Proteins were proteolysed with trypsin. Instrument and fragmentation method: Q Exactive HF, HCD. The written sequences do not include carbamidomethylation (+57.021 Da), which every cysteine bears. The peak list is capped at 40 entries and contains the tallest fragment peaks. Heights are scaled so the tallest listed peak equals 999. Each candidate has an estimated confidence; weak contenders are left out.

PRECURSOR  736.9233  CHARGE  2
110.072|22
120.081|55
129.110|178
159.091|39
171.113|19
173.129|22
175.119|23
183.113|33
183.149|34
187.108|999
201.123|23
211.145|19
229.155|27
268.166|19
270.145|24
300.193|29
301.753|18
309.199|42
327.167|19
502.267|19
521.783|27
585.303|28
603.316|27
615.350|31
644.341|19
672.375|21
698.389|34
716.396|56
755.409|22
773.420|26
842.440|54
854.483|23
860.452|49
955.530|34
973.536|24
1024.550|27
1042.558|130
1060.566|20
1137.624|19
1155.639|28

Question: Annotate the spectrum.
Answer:
y2 +PA: 187.108
y3 +L: 300.193
b6: 603.316
b7 +L: 716.396
b8 +G: 773.420
b9 +S: 860.452
b10 +L: 973.536
b11 +S: 1060.566
b6-H2O: 585.303
b7-H2O: 698.389
b8-H2O: 755.409
b9-H2O: 842.440
b10-H2O: 955.530
b11-H2O: 1042.558
b12-H2O: 1155.639
a2: 171.113
internal-SL-CO: 173.129
internal-SL-H2O: 183.113
internal-PI-CO: 183.149
internal-SL: 201.123
internal-PI: 211.145
internal-PIG: 268.166
internal-PIGSF: 502.267
internal-PIGSFL: 615.350
imm. F: 120.081

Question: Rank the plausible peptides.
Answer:
1. TPIGSFLGSLSLLPA	0.99

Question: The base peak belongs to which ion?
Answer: The m/z 187.108 peak is y2, meaning the last 2 residues (PA), charge 1+.